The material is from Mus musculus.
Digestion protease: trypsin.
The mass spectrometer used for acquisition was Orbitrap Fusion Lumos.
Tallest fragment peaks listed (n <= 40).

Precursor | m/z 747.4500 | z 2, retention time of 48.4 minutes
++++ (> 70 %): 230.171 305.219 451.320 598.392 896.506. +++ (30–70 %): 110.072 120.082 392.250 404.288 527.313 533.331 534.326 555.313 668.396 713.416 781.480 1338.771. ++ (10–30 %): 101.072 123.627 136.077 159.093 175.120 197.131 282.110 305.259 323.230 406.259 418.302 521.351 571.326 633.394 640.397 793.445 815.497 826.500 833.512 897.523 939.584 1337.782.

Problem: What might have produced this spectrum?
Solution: (tmtpro)-SYLLDFK(tmtpro) (0.99)

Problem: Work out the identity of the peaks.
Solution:
* 896.506 = b5
* 451.320 = y1
* 598.392 = y2
* 668.396 = b3
* 555.313 = b2
* 392.250 = b1
* 120.082 = immonium F
* 713.416 = y3
* 781.480 = b4
* 527.313 = a2
* 826.500 = y4
* 136.077 = immonium Y
* 640.397 = a3
* 939.584 = y5

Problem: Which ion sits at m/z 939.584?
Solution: mz=939.584; ion=y5; description=the last 5 residues (LLDFK), charge 1+

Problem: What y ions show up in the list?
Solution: y1, y2, y3, y4 and y5.

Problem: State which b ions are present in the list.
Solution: b1, b2, b3, b4 and b5.